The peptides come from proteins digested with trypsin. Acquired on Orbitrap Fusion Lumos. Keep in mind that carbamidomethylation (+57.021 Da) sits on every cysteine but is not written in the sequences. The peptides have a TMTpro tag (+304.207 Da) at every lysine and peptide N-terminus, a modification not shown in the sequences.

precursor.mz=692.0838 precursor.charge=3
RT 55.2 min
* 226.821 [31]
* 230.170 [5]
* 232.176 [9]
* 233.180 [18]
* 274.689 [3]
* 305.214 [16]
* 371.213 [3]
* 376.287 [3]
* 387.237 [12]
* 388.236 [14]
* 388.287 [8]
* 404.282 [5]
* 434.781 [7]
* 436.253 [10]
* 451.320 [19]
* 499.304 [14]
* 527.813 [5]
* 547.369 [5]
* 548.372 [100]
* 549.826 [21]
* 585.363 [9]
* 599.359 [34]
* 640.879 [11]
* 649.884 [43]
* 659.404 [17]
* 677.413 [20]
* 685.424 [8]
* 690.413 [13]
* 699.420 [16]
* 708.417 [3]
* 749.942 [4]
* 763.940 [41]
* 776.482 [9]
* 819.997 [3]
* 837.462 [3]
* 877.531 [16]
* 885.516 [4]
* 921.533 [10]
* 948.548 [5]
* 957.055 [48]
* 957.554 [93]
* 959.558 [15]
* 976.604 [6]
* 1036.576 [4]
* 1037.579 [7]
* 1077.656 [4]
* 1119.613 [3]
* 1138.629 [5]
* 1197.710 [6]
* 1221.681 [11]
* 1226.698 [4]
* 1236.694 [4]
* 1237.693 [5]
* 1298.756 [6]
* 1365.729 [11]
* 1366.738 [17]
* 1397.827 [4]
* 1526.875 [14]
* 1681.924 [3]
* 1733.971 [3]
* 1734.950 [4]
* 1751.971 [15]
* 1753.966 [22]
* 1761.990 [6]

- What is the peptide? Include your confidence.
  MKETVTVEPK
How sure: confident, 99%

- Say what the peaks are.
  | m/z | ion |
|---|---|
| 548.372 | y2 |
| 649.884 | b6++ |
| 763.940 | b8++ |
| 599.359 | b5++ |
| 549.826 | b4++ |
| 677.413 | y3 |
| 451.320 | y1 |
| 659.404 | y3-H2O |
| 305.214 | whole tag |
| 877.531 | y5 |
| 699.420 | b7++ |
| 499.304 | b3++ |
| 1526.875 | b8 |
| 690.413 | b7-H2O++ |
| 640.879 | b6-H2O++ |
| 436.253 | b1 |
| 776.482 | y4 |
| 434.781 | b2++ |
| 1197.710 | b5 |
| 1298.756 | b6 |
| 976.604 | y6 |
| 1397.827 | b7 |
| 1077.656 | y7 |
| 819.997 | y9++ |
| 274.689 | y2++ |

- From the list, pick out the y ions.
  y1, y2, y3, y4, y5, y6, y7 and y9.

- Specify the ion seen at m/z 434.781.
  mz=434.781; ion=b2++; description=the first 2 residues (MK), charge 2+

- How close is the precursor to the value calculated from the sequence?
  Theoretical m/z 692.0848; mass error -1.4 ppm.

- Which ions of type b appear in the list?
  b1, b2, b3, b4, b5, b6, b7 and b8.